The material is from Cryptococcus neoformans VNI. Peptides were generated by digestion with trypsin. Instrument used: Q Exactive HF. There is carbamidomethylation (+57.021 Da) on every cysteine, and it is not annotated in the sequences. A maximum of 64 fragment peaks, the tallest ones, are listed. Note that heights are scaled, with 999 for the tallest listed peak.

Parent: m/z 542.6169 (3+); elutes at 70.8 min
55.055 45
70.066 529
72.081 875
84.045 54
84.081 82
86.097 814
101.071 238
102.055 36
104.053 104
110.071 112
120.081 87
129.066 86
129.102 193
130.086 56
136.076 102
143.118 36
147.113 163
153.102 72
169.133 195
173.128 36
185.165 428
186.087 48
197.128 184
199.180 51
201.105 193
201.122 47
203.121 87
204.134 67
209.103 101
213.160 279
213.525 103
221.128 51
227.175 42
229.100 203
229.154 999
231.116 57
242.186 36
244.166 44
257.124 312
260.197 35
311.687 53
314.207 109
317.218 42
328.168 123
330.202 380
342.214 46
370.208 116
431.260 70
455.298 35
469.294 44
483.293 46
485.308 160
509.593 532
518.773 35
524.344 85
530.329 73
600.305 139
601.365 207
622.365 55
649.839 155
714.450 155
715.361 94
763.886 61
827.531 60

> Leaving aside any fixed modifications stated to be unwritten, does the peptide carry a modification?
No, none to report.

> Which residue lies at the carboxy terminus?
That is lysine (K).

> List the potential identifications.
1. VPMVYEGLDHPQLK [0.99]

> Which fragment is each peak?
* 72.081 = imm V
* 86.097 = imm L/I
* 509.593 = y13(3+)
* 70.066 = imm P
* 101.071 = imm Q
* 169.133 = a2
* 129.102 = y1-H2O
* 197.128 = b2
* 147.113 = y1
* 485.308 = y4
* 649.839 = y11(2+)
* 600.305 = y10(2+)
* 328.168 = b3
* 110.071 = imm H
* 104.053 = imm M
* 136.076 = imm Y
* 715.361 = y12(2+)
* 84.081 = imm K-NH3
* 763.886 = y13(2+)
* 130.086 = y1-NH3
* 622.365 = y5
* 84.045 = imm E-H2O
* 311.687 = y5(2+)
* 102.055 = imm E
* 242.186 = y2-H2O
* 260.197 = y2
* 518.773 = y9(2+)